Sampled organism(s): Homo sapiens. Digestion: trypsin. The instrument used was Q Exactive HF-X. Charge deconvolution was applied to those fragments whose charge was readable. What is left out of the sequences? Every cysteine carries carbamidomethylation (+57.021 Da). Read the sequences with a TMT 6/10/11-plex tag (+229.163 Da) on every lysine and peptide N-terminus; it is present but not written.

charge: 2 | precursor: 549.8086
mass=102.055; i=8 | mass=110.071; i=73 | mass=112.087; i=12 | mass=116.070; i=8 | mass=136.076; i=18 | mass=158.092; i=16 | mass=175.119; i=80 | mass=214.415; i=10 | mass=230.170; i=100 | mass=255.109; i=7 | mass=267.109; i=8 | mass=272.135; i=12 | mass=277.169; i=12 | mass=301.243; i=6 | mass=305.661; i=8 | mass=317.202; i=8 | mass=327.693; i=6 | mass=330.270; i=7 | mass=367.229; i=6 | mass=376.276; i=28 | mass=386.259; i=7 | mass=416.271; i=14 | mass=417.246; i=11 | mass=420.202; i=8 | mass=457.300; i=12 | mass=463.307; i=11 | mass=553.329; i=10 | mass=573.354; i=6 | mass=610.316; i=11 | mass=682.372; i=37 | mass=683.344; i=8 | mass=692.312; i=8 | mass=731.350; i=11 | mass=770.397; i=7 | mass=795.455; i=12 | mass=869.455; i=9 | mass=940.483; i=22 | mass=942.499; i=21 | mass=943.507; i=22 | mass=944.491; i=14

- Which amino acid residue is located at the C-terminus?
  It is arginine (R).

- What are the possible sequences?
  1) SVHELER [98%]

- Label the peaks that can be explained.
  102.06 [E immonium], 110.07 [H immonium], 112.09 [R-NH3 immonium], 158.09 [y1-NH3], 175.12 [y1], 230.17 [whole tag], 317.20 [b1], 416.27 [b2], 417.25 [y3], 553.33 [b3], 682.37 [b4], 683.34 [y5], 795.46 [b5]

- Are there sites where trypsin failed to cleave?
  It has none.

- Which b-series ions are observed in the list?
  b1, b2, b3, b4 and b5.